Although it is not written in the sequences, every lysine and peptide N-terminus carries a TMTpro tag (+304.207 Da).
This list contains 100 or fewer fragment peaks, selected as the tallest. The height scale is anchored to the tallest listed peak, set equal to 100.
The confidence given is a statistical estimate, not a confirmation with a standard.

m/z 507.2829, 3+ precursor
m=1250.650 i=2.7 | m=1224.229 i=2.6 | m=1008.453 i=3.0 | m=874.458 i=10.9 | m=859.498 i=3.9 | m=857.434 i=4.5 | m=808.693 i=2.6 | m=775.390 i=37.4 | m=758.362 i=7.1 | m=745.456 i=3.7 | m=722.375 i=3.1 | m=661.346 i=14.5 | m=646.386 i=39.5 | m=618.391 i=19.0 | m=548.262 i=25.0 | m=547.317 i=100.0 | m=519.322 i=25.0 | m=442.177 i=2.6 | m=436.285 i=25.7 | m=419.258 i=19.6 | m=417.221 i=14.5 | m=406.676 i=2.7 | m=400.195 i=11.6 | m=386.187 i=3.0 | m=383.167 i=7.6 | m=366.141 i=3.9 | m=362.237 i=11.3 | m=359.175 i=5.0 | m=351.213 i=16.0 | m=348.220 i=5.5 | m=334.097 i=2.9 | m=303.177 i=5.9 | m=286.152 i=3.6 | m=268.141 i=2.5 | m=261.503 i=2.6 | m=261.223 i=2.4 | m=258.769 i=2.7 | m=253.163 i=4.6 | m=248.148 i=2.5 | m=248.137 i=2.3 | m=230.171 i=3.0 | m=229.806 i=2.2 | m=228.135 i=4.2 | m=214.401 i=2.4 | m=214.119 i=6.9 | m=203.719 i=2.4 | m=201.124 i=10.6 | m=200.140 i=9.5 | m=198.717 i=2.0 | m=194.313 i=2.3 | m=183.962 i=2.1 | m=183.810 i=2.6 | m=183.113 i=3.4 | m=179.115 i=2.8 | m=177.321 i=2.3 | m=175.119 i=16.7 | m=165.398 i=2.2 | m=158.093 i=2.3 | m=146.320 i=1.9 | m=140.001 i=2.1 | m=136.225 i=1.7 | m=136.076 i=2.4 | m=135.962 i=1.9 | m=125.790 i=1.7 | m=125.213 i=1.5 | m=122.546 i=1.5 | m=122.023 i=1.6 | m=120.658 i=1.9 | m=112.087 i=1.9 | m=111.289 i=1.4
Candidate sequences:
- GGQVVNLMNQR, confident, 99%
Formula: C57[13C]7H111N19[15N]2O19S
Calculated mass: 1518.8261 Da
Matched intensity: 71%
Bonds covered: 10 of 10
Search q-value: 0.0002
Taxon: Mus musculus
Marked peaks: 112.087 -> immonium R-NH3; 158.093 -> y1-NH3; 175.119 -> y1; 200.140 -> internal QV-CO; 214.119 -> internal VN; 228.135 -> internal QV; 286.152 -> y2-NH3; 303.177 -> y2; 359.175 -> internal NLM; 362.237 -> b1; 400.195 -> y3-NH3; 417.221 -> y3; 419.258 -> b2; 519.322 -> a3; 547.317 -> b3; 548.262 -> y4; 618.391 -> a4; 646.386 -> b4; 661.346 -> y5; 745.456 -> b5; 758.362 -> y6-NH3; 775.390 -> y6; 857.434 -> y7-NH3; 859.498 -> b6; 874.458 -> y7

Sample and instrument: The biological source of the sample is Mus musculus. Experimental condition: strain: Ts65Dn x B6C3F1 offspring; material: cerebral cortex synaptic fraction; extract: Triton-insoluble synaptic fraction. Protein digestion was performed with trypsin. Mass spectrometer used: Orbitrap Fusion.